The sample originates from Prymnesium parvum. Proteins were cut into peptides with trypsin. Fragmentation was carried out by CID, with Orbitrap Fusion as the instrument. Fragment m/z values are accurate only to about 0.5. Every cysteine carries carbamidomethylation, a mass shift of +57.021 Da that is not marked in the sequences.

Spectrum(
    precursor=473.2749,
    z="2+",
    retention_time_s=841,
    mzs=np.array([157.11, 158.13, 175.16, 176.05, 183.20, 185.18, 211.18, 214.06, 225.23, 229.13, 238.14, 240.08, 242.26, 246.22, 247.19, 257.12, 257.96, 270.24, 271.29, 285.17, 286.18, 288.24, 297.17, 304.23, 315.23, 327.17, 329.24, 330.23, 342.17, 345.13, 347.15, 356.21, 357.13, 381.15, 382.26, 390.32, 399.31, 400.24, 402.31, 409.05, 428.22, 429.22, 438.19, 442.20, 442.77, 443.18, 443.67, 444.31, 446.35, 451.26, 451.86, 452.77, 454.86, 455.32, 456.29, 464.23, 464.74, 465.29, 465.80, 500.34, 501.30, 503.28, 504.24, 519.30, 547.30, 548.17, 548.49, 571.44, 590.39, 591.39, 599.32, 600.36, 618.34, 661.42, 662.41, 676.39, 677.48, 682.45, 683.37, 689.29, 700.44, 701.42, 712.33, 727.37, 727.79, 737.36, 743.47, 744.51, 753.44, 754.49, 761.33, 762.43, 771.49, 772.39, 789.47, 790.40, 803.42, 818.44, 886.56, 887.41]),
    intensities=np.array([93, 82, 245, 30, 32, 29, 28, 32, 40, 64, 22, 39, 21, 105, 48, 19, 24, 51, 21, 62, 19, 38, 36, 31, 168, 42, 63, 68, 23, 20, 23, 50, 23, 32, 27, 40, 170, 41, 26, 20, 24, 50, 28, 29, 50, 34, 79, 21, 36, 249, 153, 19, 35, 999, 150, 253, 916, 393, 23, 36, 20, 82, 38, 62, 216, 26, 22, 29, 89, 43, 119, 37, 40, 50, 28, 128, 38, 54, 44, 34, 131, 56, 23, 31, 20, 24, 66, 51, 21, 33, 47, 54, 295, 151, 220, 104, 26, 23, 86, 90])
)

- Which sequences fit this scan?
  RLETVTAR, probability 99%

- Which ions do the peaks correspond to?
  175.16 y1
246.22 y2
347.15 y3
446.35 y4
547.30 y5
676.39 y6
789.47 y7
270.24 b2
399.31 b3
500.34 b4
599.32 b5
700.44 b6
771.49 b7
157.11 y1-H2O
229.13 y2-NH3
329.24 y3-H2O
682.45 b6-H2O
753.44 b7-H2O
754.49 b7-NH3
242.26 a2
464.74 precursor-H2O++
400.24 b3 isotope
548.17 y5 isotope
600.36 b5 isotope
677.48 y6 isotope
701.42 b6 isotope
772.39 b7 isotope
790.40 y7 isotope

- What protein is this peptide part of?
  Adenylyl cyclase-associated protein (AB1Y20_016972, A0AB34ICX8), residues 11 to 18.

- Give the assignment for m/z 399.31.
  The peak at m/z 399.31 belongs to b3, i.e. the first 3 residues (RLE), charge 1+.

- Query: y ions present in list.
  y1, y2, y3, y4, y5, y6 and y7.